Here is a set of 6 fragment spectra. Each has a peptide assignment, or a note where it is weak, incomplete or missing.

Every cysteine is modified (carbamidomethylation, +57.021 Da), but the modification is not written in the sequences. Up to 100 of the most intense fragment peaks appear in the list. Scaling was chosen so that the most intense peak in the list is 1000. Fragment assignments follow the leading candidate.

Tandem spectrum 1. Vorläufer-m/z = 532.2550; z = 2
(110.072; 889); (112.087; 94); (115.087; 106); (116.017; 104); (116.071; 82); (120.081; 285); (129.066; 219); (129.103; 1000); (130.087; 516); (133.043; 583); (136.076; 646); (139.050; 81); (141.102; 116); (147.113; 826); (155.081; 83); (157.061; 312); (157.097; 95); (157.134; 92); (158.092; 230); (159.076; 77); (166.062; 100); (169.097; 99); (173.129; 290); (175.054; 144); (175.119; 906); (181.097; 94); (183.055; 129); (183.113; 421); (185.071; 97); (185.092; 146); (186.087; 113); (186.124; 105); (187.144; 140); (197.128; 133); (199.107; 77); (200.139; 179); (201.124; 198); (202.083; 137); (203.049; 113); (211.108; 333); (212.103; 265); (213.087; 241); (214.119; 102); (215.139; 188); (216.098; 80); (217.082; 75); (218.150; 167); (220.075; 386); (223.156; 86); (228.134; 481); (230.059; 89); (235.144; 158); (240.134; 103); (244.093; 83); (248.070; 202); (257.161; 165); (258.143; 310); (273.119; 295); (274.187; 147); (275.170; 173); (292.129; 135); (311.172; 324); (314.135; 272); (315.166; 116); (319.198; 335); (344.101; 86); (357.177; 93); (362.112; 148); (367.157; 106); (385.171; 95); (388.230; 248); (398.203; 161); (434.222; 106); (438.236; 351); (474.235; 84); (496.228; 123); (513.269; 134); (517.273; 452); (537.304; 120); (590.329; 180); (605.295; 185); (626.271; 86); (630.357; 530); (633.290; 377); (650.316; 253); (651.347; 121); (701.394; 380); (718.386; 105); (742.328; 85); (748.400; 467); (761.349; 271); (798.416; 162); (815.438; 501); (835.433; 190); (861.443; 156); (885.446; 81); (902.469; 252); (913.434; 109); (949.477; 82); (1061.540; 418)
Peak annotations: imm(R-NH3) at 112.087, a1 at 133.043, y1-NH3 at 158.092, y1 at 175.119, a2 at 220.075, b2-H2O at 230.059, b2 at 248.070, y2-NH3 at 257.161, int(SNA) at 273.119, y2 at 274.187, b3-H2O at 344.101, int(LEN) at 357.177, b3 at 362.112, y3 at 388.230, y4 at 517.273, y5 at 630.357, y6 at 701.394, y7-NH3 at 798.416, y7 at 815.438, y8-NH3 at 885.446, y8 at 902.469
Possible identities:
1. CSNALENVR picked at isotope +1, 0.99
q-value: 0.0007; Neutral mass: 1062.495 Da (M+1 peak); Residues the ladder does not order: none

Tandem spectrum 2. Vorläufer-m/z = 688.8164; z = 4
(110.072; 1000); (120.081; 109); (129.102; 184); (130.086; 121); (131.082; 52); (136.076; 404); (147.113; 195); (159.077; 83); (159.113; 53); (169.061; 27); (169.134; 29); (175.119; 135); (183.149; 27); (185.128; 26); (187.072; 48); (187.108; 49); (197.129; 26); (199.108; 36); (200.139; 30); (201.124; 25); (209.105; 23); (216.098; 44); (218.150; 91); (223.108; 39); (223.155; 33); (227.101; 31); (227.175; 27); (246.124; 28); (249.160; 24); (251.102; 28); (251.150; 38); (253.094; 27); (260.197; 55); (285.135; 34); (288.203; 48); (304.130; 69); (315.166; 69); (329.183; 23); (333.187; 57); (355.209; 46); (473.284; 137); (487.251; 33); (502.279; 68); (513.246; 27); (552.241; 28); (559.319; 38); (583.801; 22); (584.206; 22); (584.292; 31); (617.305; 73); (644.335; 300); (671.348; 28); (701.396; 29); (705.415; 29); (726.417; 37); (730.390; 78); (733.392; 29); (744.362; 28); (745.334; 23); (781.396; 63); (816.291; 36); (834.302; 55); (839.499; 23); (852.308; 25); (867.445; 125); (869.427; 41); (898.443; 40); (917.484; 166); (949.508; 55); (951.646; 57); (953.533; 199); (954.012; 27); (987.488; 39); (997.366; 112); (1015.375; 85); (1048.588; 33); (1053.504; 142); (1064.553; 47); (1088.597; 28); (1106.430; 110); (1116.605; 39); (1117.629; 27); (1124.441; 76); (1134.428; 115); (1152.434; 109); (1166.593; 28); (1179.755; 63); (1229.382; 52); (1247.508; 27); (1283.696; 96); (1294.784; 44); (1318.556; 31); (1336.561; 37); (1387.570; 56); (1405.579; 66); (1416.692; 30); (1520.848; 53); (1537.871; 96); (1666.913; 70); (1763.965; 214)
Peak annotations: imm(H) at 110.072, imm(F) at 120.081, y1-H2O at 129.102, y1-NH3 at 130.086, imm(Y) at 136.076, y1 at 147.113, a2 at 159.077, b2-H2O at 169.061, int(IA) at 185.128, b2 at 187.072, y2-H2O at 200.139, y2-NH3 at 201.124, int(HA) at 209.105, y2 at 218.150, int(SY-CO) at 223.108, int(HI-CO) at 223.155, int(SY) at 251.102, int(HI) at 251.150, int(DH) at 253.094, int(FH) at 285.135, y3 at 355.209, y4 at 502.279, int(HLDF) at 513.246, y10++ at 583.801, b5-H2O at 584.206, y5 at 617.305, y6 at 730.390, y13++ at 744.362, b7-H2O at 834.302, b7 at 852.308, y7 at 867.445, y15++ at 869.427, b8-H2O at 997.366, b8 at 1015.375, y9 at 1053.504, a9 at 1124.441, b9-H2O at 1134.428, b9 at 1152.434, y10 at 1166.593, b10-H2O at 1247.508, b11-H2O at 1318.556, b11 at 1336.561, b12-H2O at 1405.579, y12 at 1416.692
Possible identities:
1. EGYDHSYYHIASYIGEHLDFHAK, 0.75
Neutral mass: 2751.236 Da

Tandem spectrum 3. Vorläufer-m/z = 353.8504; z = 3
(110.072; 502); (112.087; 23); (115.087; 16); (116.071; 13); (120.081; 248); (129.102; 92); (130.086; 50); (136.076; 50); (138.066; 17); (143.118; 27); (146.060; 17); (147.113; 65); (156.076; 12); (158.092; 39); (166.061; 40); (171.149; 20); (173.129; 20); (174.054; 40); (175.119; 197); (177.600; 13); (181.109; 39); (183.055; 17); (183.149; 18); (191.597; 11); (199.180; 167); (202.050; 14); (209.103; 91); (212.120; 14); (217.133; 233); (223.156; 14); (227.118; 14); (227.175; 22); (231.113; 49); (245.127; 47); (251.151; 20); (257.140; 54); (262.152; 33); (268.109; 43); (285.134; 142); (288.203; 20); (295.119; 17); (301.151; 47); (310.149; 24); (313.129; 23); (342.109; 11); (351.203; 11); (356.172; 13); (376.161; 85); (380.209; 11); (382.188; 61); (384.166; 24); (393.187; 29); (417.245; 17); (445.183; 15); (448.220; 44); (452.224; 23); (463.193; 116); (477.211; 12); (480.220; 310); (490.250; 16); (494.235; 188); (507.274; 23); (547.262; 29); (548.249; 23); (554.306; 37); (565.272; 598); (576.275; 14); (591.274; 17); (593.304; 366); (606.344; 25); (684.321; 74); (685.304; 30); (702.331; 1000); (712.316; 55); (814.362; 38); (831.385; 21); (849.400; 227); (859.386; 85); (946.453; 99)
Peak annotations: imm(H) at 110.072, imm(R-NH3) at 112.087, imm(F) at 120.081, y1-NH3 at 158.092, y1 at 175.119, int(HA-CO) at 181.109, a2 at 183.149, int(HA) at 209.103, int(PF-CO) at 217.133, int(PF) at 245.127, int(FH-CO) at 257.140, int(FH) at 285.134, int(HAT) at 310.149, int(FHA) at 356.172, y2-NH3 at 376.161, int(PFH) at 382.188, y2 at 393.187, y3-NH3 at 477.211, y3 at 494.235, y4-H2O at 547.262, y4-NH3 at 548.249, y4 at 565.272, y5-H2O at 684.321, y5-NH3 at 685.304, y5 at 702.331, y6-H2O at 831.385, y6 at 849.400, y7 at 946.453
Possible identities:
1. IPFHATW(diox)R, 0.90
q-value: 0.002; Neutral mass: 1058.529 Da; Residues the ladder does not order: none

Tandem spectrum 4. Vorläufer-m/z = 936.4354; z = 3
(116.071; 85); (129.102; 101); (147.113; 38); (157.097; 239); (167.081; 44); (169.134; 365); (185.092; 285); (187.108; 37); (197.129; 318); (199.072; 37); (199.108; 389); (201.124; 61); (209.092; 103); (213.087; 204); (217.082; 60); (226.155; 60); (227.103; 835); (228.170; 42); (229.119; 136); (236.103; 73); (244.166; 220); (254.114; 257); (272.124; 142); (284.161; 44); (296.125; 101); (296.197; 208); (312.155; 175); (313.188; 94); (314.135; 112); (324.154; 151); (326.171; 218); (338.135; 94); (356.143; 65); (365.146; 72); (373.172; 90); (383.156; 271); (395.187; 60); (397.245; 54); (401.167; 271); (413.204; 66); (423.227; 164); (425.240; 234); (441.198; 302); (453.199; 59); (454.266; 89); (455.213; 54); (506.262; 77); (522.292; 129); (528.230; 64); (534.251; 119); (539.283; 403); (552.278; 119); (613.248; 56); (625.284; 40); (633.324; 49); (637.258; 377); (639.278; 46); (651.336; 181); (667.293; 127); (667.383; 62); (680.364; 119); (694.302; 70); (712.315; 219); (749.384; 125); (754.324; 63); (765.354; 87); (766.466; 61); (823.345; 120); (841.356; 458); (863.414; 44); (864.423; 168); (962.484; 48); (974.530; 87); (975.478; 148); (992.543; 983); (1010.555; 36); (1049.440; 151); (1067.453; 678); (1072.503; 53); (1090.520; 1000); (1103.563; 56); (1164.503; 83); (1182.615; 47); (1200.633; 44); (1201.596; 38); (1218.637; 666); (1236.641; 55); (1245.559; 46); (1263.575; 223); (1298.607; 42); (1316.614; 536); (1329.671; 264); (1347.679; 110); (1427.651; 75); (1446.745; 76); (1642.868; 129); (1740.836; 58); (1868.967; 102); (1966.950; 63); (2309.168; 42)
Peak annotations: y1-H2O at 129.102, y1 at 147.113, a2 at 157.097, b2-H2O at 167.081, int(PV-CO) at 169.134, b2 at 185.092, int(PV) at 197.129, int(SE-H2O) at 199.072, int(EP-CO) at 199.108, int(VE-CO) at 201.124, int(EP-H2O) at 209.092, int(PD) at 213.087, int(SE) at 217.082, y2-H2O at 226.155, int(EP) at 227.103, int(VK) at 228.170, int(VE) at 229.119, y2 at 244.166, b3-H2O at 254.114, b3 at 272.124, int(PSE-H2O) at 296.125, int(PVV) at 296.197, int(PDV) at 312.155, y3-H3PO4 at 313.188, int(PSE) at 314.135, int(PEP) at 324.154, int(VEP) at 326.171, int(EPE-H2O) at 338.135, int(EPE) at 356.143, a4 at 373.172, b4-H2O at 383.156, b4 at 401.167, int(PEPV) at 423.227, int(EPVV) at 425.240, int(EPDV) at 441.198, int(EPEP) at 453.199, int(PEVK) at 454.266, int(VEPE) at 455.213, int(PEPVV) at 522.292, y5-H3PO4 at 539.283, b6 at 613.248, int(PSEPDV) at 625.284, y5 at 637.258, int(PEPVVE) at 651.336, int(PDVEPE) at 667.293, y6-H3PO4 at 667.383, int(PEPEVK) at 680.364, b7-H2O at 694.302, b7 at 712.315, y6 at 765.354, b8-H2O at 823.345, b8 at 841.356, y7 at 864.423, y9-H3PO4 at 992.543, b10-H2O at 1049.440, b10 at 1067.453, y9-H2O at 1072.503, y9 at 1090.520, b11 at 1164.503, y11-H3PO4 at 1218.637, b12-H2O at 1245.559, b12 at 1263.575, y11-H2O at 1298.607, y11 at 1316.614, y12-H3PO4 at 1347.679, y12-H2O at 1427.651, y13-H3PO4 at 1446.745, y15-H3PO4 at 1642.868, y15 at 1740.836, y17-H3PO4 at 1868.967, y17 at 1966.950, y21-H3PO4 at 2309.168
Possible identities:
1. SPSEPDVEPEPVVEPEPEVKPES(ph)PK, 0.95
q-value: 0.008; Neutral mass: 2806.284 Da; Residues the ladder does not order: S1-P2, P5-D6, P9-E10, V13-E14, P15-E16, P17-E18, P21-S23

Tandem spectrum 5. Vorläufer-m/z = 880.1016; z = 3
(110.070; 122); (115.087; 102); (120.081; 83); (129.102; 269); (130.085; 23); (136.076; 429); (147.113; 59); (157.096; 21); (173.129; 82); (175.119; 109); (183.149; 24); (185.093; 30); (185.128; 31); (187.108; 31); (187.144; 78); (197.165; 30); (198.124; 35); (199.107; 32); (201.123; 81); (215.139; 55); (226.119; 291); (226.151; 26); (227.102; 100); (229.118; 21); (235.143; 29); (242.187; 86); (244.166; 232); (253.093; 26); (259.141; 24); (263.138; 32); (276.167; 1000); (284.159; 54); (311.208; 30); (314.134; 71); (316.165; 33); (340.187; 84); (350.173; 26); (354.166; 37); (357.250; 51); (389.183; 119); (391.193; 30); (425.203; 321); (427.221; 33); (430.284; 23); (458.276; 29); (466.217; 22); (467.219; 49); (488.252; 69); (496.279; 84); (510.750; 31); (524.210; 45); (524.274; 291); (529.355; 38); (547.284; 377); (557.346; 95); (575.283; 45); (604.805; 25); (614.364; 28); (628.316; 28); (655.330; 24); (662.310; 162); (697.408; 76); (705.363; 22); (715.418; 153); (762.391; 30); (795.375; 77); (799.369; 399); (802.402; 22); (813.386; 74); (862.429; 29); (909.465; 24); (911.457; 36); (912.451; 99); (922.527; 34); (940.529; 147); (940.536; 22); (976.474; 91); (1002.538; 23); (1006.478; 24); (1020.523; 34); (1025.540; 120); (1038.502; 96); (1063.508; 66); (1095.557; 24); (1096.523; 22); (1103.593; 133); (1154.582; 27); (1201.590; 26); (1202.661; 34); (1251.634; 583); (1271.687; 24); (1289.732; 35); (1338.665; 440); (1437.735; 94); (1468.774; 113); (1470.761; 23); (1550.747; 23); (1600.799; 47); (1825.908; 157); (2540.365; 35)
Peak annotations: imm(H) at 110.070, imm(F) at 120.081, int(VG-CO) at 129.102, imm(Y) at 136.076, int(VG) at 157.096, y1 at 175.119, int(SP) at 185.093, int(VS) at 187.108, int(PQ-CO) at 198.124, int(TP) at 199.107, int(PQ) at 226.119, int(PE) at 227.102, int(YV-CO) at 235.143, b2 at 242.187, int(HD) at 253.093, y2-NH3 at 259.141, int(YV) at 263.138, y2 at 276.167, int(VSP) at 284.159, b3-H3PO4 at 311.208, int(SPE) at 314.134, int(PEL) at 340.187, int(YVS) at 350.173, int(PQY) at 389.183, y3 at 391.193, int(SPEL) at 427.221, b4-H3PO4 at 458.276, int(PQYV) at 488.252, b9-H2O++ at 510.750, y5 at 547.284, b5-H3PO4 at 557.346, int(PQYVS) at 575.283, b6-H3PO4 at 614.364, y6 at 662.310, b7-H3PO4 at 715.418, b7-H2O at 795.375, y7 at 799.369, b7 at 813.386, b16-H2O++ at 911.457, y8 at 912.451, b9-H3PO4 at 940.529, y9 at 1025.540, b9 at 1038.502, b10-H3PO4 at 1103.593, y10 at 1154.582, b11-H3PO4 at 1202.661, y11 at 1251.634, y12 at 1338.665, y13 at 1437.735, y14 at 1600.799, y16 at 1825.908
Possible identities:
1. KIS(ph)FVGTPQYVSPELLHDGVDTR, 0.95
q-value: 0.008; Taxon: Spodoptera frugiperda; Neutral mass: 2637.283 Da; Residues the ladder does not order: K1-I2, S3-T7, P8-Q9, G19-V20

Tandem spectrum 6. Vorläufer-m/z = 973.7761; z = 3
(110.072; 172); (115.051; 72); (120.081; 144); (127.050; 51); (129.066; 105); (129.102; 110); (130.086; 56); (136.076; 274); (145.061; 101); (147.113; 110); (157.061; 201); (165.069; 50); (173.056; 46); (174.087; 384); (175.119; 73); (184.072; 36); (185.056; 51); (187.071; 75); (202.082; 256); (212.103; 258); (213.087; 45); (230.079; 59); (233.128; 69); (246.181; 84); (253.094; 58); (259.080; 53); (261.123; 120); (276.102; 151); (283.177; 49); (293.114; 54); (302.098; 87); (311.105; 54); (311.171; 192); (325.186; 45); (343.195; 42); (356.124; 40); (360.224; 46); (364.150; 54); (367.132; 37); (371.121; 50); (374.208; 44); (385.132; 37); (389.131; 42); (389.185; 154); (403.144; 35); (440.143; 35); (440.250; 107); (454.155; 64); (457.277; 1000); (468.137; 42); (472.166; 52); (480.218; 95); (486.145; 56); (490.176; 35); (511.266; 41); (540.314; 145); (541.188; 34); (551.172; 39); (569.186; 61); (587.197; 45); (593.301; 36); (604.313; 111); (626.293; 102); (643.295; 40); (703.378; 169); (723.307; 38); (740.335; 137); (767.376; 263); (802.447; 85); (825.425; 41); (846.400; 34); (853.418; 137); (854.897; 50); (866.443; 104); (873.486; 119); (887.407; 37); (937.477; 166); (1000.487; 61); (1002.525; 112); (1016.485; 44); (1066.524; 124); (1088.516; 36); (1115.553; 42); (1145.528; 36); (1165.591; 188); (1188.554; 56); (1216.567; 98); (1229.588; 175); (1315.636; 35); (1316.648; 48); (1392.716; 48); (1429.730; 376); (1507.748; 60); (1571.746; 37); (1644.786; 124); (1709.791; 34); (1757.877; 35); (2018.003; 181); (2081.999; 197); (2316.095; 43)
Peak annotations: imm(H) at 110.072, imm(F) at 120.081, y1-H2O at 129.102, y1-NH3 at 130.086, imm(Y) at 136.076, int(N(deam)G-CO) at 145.061, y1 at 147.113, int(N(deam)G) at 173.056, a2 at 174.087, b2-H2O at 184.072, b2-NH3 at 185.056, int(GE) at 187.071, b2 at 202.082, int(PN) at 212.103, int(DN) at 230.079, int(PY-CO) at 233.128, y2 at 246.181, int(HD) at 253.094, int(PY) at 261.123, int(YE) at 293.114, int(N(deam)GE) at 302.098, int(YM(ox)) at 311.105, int(PNV) at 311.171, y3-NH3 at 343.195, b4-H2O at 356.124, y3 at 360.224, int(YEA) at 364.150, int(PYL) at 374.208, int(SN(deam)GE) at 389.131, int(N(deam)GET) at 403.144, y4-NH3 at 440.250, y4 at 457.277, int(LHDN) at 480.218, b5-NH3 at 486.145, int(PYLH) at 511.266, y5-CH4SO at 540.314, b6-NH3 at 587.197, y5 at 604.313, int(PYLHD) at 626.293, y6-CH4SO at 703.378, b13-H2O++ at 723.307, int(PYLHDN) at 740.335, y6 at 767.376, y7-CH4SO at 802.447, y14++ at 854.897, y7 at 866.443, y8-CH4SO at 873.486, y8 at 937.477, y9-CH4SO at 1002.525, y9 at 1066.524, y10-CH4SO at 1165.591, y10 at 1229.588, y12-CH4SO at 1392.716, y13-CH4SO at 1507.748, y13 at 1571.746, y15-CH4SO at 1757.877, y17-CH4SO at 2018.003, y17 at 2081.999, y19 at 2316.095
Possible identities:
1. NSN(deam)GETSFPYLHDNIYEAVYM(ox)PNVK, 0.90
Neutral mass: 2918.306 Da; Residues the ladder does not order: N1-S2, N3-T6, S7-F8, P9-L11, D13-I15

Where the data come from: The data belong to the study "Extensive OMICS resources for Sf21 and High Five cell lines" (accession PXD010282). Species listed for the study: Spodoptera frugiperda and Trichoplusia ni. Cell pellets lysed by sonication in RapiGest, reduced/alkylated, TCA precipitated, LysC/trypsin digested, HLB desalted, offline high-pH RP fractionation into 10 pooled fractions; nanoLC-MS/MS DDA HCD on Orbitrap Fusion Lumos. Digestion of the proteins employed trypsin. Where isotope peaks gave a fragment's charge, it was converted to its singly charged m/z.